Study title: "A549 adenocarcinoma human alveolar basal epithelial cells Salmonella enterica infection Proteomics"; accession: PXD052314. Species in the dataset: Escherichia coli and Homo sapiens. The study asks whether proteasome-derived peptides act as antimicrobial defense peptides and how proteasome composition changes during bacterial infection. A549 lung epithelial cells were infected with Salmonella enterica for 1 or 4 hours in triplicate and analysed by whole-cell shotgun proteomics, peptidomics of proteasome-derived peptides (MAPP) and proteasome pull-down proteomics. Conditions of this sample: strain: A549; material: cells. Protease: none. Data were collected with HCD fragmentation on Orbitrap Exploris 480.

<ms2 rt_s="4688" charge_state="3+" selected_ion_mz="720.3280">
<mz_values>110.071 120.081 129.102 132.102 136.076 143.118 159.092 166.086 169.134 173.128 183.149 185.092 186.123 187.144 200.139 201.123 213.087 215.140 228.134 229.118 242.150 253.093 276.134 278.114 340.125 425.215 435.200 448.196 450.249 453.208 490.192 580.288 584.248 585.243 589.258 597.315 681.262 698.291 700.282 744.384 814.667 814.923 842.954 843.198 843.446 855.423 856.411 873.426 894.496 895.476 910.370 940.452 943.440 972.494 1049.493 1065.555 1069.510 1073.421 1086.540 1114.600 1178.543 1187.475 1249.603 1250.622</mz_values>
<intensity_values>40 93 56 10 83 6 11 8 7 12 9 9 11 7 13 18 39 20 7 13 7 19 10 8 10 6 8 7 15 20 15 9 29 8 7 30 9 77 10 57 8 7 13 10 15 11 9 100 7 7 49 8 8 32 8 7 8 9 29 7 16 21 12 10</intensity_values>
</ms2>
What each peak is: 110.071 H immonium, 120.081 F immonium, 136.076 Y immonium, 166.086 y1, 173.128 int(SI-CO), 185.092 int(PD-CO), 201.123 int(SI), 213.087 int(PD), 229.118 int(VE), 253.093 b2, 276.134 y2-H2O, 278.114 int(YN), 340.125 b3, 425.215 a4, 435.200 b4-H2O, 450.249 y3, 453.208 b4, 490.192 int(NPDY), 580.288 y4-NH3, 584.248 b5, 585.243 b10-H2O^2+, 589.258 int(PDYNV), 597.315 y4, 681.262 b6-NH3, 698.291 b6, 744.384 y5, 855.423 y6-H2O, 856.411 y6-NH3, 873.426 y6, 910.370 b8, 972.494 y7, 1069.510 y8-NH3, 1073.421 b9, 1086.540 y8, 1187.475 b10, 1249.603 y9
Top candidate: HDSIMNPDYNVEFFRQF
How sure: high
PTMs: none
Theoretical neutral mass: 2157.9578 Da
Share of listed intensity explained: 75%
Bond coverage: 13 of 16
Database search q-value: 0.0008
Protein match: SUMO-activating enzyme subunit 2 (UBA2, Q9UBT2)
Location: 93-109
Order not shown by the fragments: H1-D2, P7-D8, R15-Q16